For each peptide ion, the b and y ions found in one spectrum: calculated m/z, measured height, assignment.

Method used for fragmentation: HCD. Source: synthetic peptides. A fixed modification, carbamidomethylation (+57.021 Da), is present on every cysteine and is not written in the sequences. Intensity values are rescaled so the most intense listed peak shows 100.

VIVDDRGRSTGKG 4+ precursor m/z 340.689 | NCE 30
204.134 6 y2
213.160 16 b2
261.156 2 y3
273.491 12 y8³⁺
311.834 60 y9³⁺
331.683 2 y7²⁺
350.176 15 y10³⁺
362.203 2 y4
383.199 60 y11³⁺
409.733 31 y8²⁺
420.893 31 y12³⁺
449.235 5 y5
467.247 81 y9²⁺
524.760 71 y10²⁺
574.294 100 y11²⁺
662.358 3 y7

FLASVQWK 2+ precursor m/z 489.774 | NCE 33
147.113 35 y1
261.160 30 b2
332.197 2 b3
333.192 42 y2
461.251 15 y3
560.319 13 y4
647.351 34 y5
718.388 100 y6
831.472 17 y7

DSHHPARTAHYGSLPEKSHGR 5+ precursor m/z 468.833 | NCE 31
175.119 12 y1
185.103 12 y3²⁺
228.619 15 y4²⁺
232.140 17 y2
270.812 10 y7³⁺
292.667 15 y5²⁺
340.125 22 b3
369.199 32 y3
370.844 9 b10³⁺
405.714 100 y7²⁺
444.206 10 b12³⁺
456.231 76 y4
473.217 12 b13³⁺
477.184 16 b4
487.234 11 b9²⁺
505.773 13 y9²⁺
534.283 33 y10²⁺
555.763 38 b10²⁺
584.326 21 y5
615.815 13 y11²⁺
621.991 16 y17³⁺
665.805 6 b12²⁺
709.321 16 b13²⁺
713.369 17 y6
765.863 5 b14²⁺
810.422 43 y7
973.460 12 b9

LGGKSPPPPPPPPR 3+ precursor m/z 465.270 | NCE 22
171.113 6 b2
233.642 1 y4²⁺
270.661 6 b6²⁺
282.169 9 y5²⁺
319.187 87 b7²⁺
330.695 17 y6²⁺
367.713 100 b8²⁺
369.224 2 y3
379.221 13 y7²⁺
416.240 53 b9²⁺
427.748 2 y8²⁺
464.766 10 b10²⁺
466.277 32 y4
476.274 4 y9²⁺
540.314 8 b6
563.330 100 y5
612.348 3 y12²⁺
637.367 7 b7
640.859 8 y13²⁺
660.383 59 y6
734.420 7 b8
757.436 9 y7
831.472 1 b9

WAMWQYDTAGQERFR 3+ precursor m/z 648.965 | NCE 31
175.119 6 y1
258.124 41 b2
322.187 2 y2
389.164 11 b3
432.228 2 y7²⁺
478.288 5 y3
482.752 47 y8²⁺
540.265 10 y9²⁺
575.244 3 b4
621.797 37 y10²⁺
685.826 45 y11²⁺
778.866 76 y12²⁺
792.411 1 y6
844.386 100 y13²⁺
863.448 1 y7
879.904 61 y14²⁺
964.496 5 y8